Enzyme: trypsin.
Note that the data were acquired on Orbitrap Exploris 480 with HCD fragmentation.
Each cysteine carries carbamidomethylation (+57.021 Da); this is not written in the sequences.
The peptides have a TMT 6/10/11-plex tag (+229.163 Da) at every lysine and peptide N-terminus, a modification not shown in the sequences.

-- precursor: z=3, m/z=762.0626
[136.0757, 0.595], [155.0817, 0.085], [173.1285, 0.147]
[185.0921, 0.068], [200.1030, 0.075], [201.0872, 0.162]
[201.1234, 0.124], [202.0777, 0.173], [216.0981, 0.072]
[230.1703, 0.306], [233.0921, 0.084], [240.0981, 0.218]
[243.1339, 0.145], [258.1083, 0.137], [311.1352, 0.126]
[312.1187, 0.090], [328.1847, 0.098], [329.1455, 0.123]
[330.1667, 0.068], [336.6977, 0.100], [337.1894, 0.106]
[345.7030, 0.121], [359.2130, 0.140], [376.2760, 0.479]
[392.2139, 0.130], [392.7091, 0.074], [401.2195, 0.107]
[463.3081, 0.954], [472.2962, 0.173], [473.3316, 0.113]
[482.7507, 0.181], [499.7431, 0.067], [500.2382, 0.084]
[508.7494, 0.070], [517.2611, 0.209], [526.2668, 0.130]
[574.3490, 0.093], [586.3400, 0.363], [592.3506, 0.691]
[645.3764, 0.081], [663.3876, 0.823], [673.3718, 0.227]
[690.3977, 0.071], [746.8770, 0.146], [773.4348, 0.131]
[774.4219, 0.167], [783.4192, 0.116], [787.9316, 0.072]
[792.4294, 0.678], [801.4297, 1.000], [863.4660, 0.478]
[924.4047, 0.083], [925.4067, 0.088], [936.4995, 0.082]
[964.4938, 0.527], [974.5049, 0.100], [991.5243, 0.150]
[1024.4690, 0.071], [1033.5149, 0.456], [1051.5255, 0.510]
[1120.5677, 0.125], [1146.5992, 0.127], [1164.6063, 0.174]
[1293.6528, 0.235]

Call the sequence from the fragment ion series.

The precursor has m/z 762.0626 and charge 3+, which gives a neutral mass of 2283.166 Da.

y ladder (C-terminus first), start = water + proton (19.018):
y1 376.2760: +357.2582 = K(+229.16)
y2 463.3081: +87.0321 = S
y3 592.3506: +129.0425 = E
y4 663.3876: +71.0370 = A
y5 792.4294: +129.0418 = E
y6 863.4660: +71.0366 = A
y7 991.5243: +128.0583 = Q
y8 1120.5677: +129.0434 = E
From the last y ion to the intact peptide (MH+): 1163.61 = an unresolved gap

With a proton (1.007) as the starting point, the b ladder from the N-terminus reads:
b1 359.2130: +358.2057 = E with the terminal +229.16
b2 472.2962: +113.0832 = L/I
b3 586.3400: +114.0438 = N
b4 673.3718: +87.0318 = S
b5 801.4297: +128.0579 = Q
b6 964.4938: +163.0641 = Y
b7 1051.5255: +87.0317 = S
b8 1164.6063: +113.0808 = L/I
b9 1293.6528: +129.0465 = E

The matched peptide reads EINSQYSLEQAEAESK and has a calculated mass of 2283.164 Da. The steps do not tell L from I, so the letters chosen there are not shown by the ladders.

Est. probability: 0.99
Marked peaks:
136.0757,immonium Y
173.1285,int SL-CO
200.1030,int QA
201.0872,int AE
201.1234,int SL
216.0981,int SQ
230.1703,tag ion
240.0981,int EQ-H2O
243.1339,int LE
258.1083,int EQ
311.1352,int EQA-H2O
329.1455,int EQA
330.1667,int SLE
359.2130,b_1+
376.2760,y_1+
463.3081,y_2+
472.2962,b_2+
586.3400,b_3+
592.3506,y_3+
645.3764,y_4-H2O+
663.3876,y_4+
673.3718,b_4+
773.4348,a_5+
774.4219,y_5-H2O+
783.4192,b_5-H2O+
792.4294,y_5+
801.4297,b_5+
863.4660,y_6+
936.4995,a_6+
964.4938,b_6+
974.5049,y_7-NH3+
991.5243,y_7+
1033.5149,b_7-H2O+
1051.5255,b_7+
1120.5677,y_8+
1146.5992,b_8-H2O+
1164.6063,b_8+
1293.6528,b_9+